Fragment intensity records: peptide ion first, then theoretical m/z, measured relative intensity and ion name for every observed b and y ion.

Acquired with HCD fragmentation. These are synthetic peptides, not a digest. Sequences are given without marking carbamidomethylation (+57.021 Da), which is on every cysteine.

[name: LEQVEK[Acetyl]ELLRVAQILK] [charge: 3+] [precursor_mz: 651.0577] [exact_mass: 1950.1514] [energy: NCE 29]
# Peak m/z	INTENSITY	Ion
147.11	10	y1
243.13	43	b2
260.20	11	y2
371.19	28	b3
373.28	4	y3
414.28	4	y7(2+)
470.26	4	b4
470.82	6	y8(2+)
501.34	3	y4
527.36	8	y9(2+)
572.38	4	y5
591.88	16	y10(2+)
640.86	2	b10(2+)
671.45	3	y6
676.93	27	y11(2+)
725.92	4	b12(2+)
741.46	77	y12(2+)
790.99	79	y13(2+)
827.55	2	y7
855.02	100	y14(2+)
903.03	3	b15(2+)
919.54	29	y15(2+)
940.63	1	y8

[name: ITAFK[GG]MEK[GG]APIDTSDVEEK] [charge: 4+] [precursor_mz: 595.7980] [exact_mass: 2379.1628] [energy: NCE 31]
# Peak m/z	INTENSITY	Ion
147.11	20	y1
215.14	73	b2
276.16	35	y2
286.18	11	b3
353.67	6	y6(2+)
404.19	13	y7(2+)
405.20	27	y3
504.27	48	y4
525.27	18	b12(3+)
566.77	52	y10(2+)
602.29	14	y11(2+)
619.29	84	y5
624.82	14	b9(2+)
675.38	11	b5
706.33	96	y6
723.36	13	y12(2+)
745.36	8	b18(3+)
787.41	13	b12(2+)
806.42	10	b6
807.37	70	y7
922.40	100	y8
935.47	11	b7
1035.48	19	y9
1132.54	51	y10
1203.57	10	y11
1248.64	7	b9

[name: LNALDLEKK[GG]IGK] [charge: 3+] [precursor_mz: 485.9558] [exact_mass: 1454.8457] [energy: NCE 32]
# Peak m/z	INTENSITY	Ion
147.11	23	y1
204.13	100	y2
228.13	4	b2
299.17	3	b3
317.22	45	y3
344.23	3	y5(2+)
408.75	2	y6(2+)
465.29	18	y7(2+)
522.81	53	y8(2+)
559.36	52	y4
579.35	40	y9(2+)
614.87	38	y10(2+)
655.38	6	b11(2+)
671.89	45	y11(2+)
687.45	9	y5
816.49	8	y6
897.50	3	b8
929.58	5	y7
1044.60	16	y8
1139.64	9	b9
1157.69	3	y9
1228.73	1	y10

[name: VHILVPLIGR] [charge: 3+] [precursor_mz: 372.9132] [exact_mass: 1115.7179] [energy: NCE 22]
# Peak m/z	INTENSITY	Ion
173.12	3	y3(2+)
175.12	5	y1
232.14	23	y2
237.13	13	b2
278.18	100	y5(2+)
281.69	1	b5(2+)
330.22	13	b6(2+)
345.22	92	y3
350.22	29	b3
458.31	41	y4
463.30	60	b4
555.36	59	y5
562.37	88	b5
659.42	3	b6
772.51	6	b7

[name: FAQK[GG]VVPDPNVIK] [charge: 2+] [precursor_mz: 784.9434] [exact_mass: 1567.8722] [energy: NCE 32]
# Peak m/z	INTENSITY	Ion
147.11	7	y1
219.11	8	b2
260.20	9	y2
347.17	12	b3
359.27	4	y3
473.31	1	y4
570.36	100	y5
589.31	14	b4
611.86	3	y10(2+)
675.89	3	y11(2+)
685.39	4	y6
688.38	19	b5
782.44	78	y7
787.45	19	b6
881.51	48	y8
980.58	34	y9
999.53	3	b8
1210.62	2	b10
1222.72	10	y10
1309.69	3	b11
1350.77	2	y11

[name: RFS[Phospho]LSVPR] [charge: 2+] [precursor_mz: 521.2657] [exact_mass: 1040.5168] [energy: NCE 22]
# Peak m/z	INTENSITY	Ion
175.12	11	y1
272.17	100	y2
304.18	32	b2
371.24	23	y3
458.27	20	y4
471.18	11	b3
571.36	54	y5
584.26	4	b4
671.29	9	b5
738.35	15	y6
770.36	32	b6

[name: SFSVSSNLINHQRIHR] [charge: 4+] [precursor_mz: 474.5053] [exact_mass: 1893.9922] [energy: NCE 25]
# Peak m/z	INTENSITY	Ion
175.12	3	y1
235.11	18	b2
322.14	3	b3
423.74	2	y6(2+)
463.26	4	y11(3+)
480.77	13	y7(2+)
492.27	20	y12(3+)
525.29	11	y13(3+)
537.31	19	y8(2+)
554.30	33	y14(3+)
593.85	9	y9(2+)
650.87	11	y10(2+)
694.39	18	y11(2+)
737.90	100	y12(2+)
787.44	3	y13(2+)

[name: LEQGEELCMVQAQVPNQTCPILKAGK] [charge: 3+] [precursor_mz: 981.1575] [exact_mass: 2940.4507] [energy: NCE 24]
# Peak m/z	INTENSITY	Ion
147.11	2	y1
204.13	5	y2
243.13	35	b2
275.17	12	y3
371.19	21	b3
403.27	9	y4
428.21	6	b4
443.76	3	y8(2+)
516.35	6	y5
557.26	16	b5
663.86	100	y12(2+)
686.30	16	b6
713.40	17	y13(2+)
726.49	13	y7
777.43	6	y14(2+)
799.38	13	b7
812.95	18	y15(2+)
876.97	22	y16(2+)
886.52	6	y8
926.51	17	y17(2+)
959.41	9	b8
987.57	8	y9
992.03	19	y18(2+)
1072.04	50	y19(2+)
1090.45	8	b9
1115.62	4	y10
1128.59	31	y20(2+)
1189.52	14	b10
1193.11	24	y21(2+)
1229.67	3	y11
1257.63	11	y22(2+)
1286.14	48	y23(2+)
1317.58	5	b11
1326.72	72	y12
1350.17	14	y24(2+)
1388.62	6	b12
1425.79	6	y13
1553.85	3	y14
1615.75	6	b14
1624.88	3	y15

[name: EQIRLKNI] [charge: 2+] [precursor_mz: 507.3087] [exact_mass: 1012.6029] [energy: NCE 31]
# Peak m/z	INTENSITY	Ion
132.10	15	y1
246.14	34	y2
258.11	21	b2
374.24	11	y3
441.76	66	b7(2+)
527.29	15	b4
640.38	15	b5
643.42	30	y5
756.51	55	y6
768.47	100	b6
882.52	20	b7

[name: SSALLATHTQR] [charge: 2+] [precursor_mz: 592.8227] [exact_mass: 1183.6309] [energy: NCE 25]
# Peak m/z	INTENSITY	Ion
175.07	2	b2
175.12	5	y1
246.11	34	b3
303.18	5	y2
357.19	5	y6(2+)
359.19	42	b4
404.23	12	y3
413.73	20	y7(2+)
470.27	25	y8(2+)
472.28	17	b5
505.79	26	y9(2+)
541.28	25	y4
543.31	8	b6
549.31	7	y10(2+)
642.33	50	y5
644.36	3	b7
713.37	100	y6
781.42	4	b8
826.45	64	y7
882.47	4	b9
939.54	12	y8
1010.57	7	y9

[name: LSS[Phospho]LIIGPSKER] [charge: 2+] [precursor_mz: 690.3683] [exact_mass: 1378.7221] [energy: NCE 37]
# Peak m/z	INTENSITY	Ion
175.12	12	y1
201.12	6	b2
304.16	2	y2
337.19	6	y6(2+)
368.12	6	b3
393.73	7	y7(2+)
432.26	2	y3
450.27	1	y8(2+)
481.21	2	b4
506.81	1	y9(2+)
519.29	2	y4
616.34	28	y5
673.36	99	y6
786.45	100	y7
899.53	30	y8
1012.61	11	y9

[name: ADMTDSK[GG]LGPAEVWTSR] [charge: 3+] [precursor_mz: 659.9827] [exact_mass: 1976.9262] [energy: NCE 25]
# Peak m/z	INTENSITY	Ion
175.12	9	y1
187.07	34	b2
262.15	11	y2
275.14	5	y4(2+)
318.11	12	b3
324.68	6	y5(2+)
363.20	34	y3
419.16	16	b4
473.24	74	y8(2+)
501.75	28	y9(2+)
534.19	6	b5
549.28	100	y4
558.30	22	y10(2+)
621.22	6	b6
648.35	62	y5
665.80	10	b12(2+)
679.36	11	y11(2+)
722.88	13	y12(2+)
777.39	69	y6
780.39	21	y13(2+)
830.92	32	y14(2+)
848.43	26	y7
863.36	6	b7
896.44	23	y15(2+)
945.48	50	y8
976.44	16	b8
1002.50	63	y9
1033.46	18	b9
1115.58	17	y10
1330.59	5	b12